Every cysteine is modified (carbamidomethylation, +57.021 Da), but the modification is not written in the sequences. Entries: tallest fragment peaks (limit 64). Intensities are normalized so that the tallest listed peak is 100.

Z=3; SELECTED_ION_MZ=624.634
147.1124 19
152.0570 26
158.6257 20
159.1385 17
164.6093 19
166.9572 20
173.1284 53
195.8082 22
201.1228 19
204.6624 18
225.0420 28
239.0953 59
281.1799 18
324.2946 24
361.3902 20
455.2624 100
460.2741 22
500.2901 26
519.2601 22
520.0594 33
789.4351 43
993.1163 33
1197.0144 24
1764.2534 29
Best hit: NENQEEEPIDTLLEAK
ID confidence: 90%
Mods: none
Molecular formula: C78H126N20O33
Intensity explained: 18%
Cleavages seen: 4 of 15
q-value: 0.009
Stretches of unproven order: N1-E7, P8-I9, D10-L12, L13-A15
Fragment annotation: 789.4351 [y7], 500.2901 [y9^2], 460.2741 [y4], 201.1228 [y2-NH3], 147.1124 [y1]

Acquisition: The sample originates from Caenorhabditis elegans. Whole-worm lysate pulldown with biotinylated modified RNA baits; TCEP reduction, iodoacetamide alkylation, Lys-C/trypsin digestion, C18 desalting; nano RP-LC (50 cm EASY-Spray C18, 4 h gradient) on Q Exactive, DDA top-15 HCD; MaxQuant, iBAQ. Sample details: material: whole worm lysate, RNA bait pulldown; time: gravid adult; medium: NGM plates with E. coli HB101. Digestion: trypsin. The data come from Q Exactive. These are deconvoluted peaks, so an ion of higher charge, the precursor included, can appear at its 1+ m/z.